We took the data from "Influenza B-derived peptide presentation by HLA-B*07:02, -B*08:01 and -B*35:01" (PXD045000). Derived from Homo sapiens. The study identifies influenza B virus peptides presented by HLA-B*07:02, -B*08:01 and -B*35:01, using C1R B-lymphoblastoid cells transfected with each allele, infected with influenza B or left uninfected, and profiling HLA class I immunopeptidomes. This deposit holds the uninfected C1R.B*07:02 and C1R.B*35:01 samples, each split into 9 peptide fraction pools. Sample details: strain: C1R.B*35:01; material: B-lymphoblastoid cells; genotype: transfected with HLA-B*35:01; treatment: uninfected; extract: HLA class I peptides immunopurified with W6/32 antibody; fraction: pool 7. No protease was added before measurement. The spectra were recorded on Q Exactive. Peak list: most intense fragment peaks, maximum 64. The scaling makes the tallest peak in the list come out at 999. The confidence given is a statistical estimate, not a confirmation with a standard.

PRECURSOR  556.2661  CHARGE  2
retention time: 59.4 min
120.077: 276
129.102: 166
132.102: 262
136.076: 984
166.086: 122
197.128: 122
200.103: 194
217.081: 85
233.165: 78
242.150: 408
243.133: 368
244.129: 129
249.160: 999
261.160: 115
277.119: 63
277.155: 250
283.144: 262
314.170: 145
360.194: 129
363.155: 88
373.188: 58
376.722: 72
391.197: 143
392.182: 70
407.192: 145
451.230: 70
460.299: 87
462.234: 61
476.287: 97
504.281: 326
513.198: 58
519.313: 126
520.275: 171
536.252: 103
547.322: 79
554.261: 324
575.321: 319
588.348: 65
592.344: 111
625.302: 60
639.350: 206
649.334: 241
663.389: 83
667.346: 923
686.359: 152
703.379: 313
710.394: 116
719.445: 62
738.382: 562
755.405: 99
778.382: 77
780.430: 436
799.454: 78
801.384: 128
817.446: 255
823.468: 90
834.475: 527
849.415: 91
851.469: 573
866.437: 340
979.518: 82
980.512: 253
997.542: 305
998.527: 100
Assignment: YFDVGLHNF
Certainty: more likely than not
Precursor neutral mass: 1110.518 Da
Ion assignments: imm Y = 136.076; a(2) = 283.144; y(6) = 686.359; y(7) = 801.384; y(1) = 166.086
Probably mixed in: IYDKFIAQL, charge 2, m/z 555.82; its peaks: y(1) = 132.102; b(2) = 277.155; b(3) = 392.182; b(4) = 520.275; b(5) = 667.346; y(6) = 719.445; b(6) = 780.430; y(7) = 834.475; b(7) = 851.469; b(8) = 979.518; y(8) = 997.542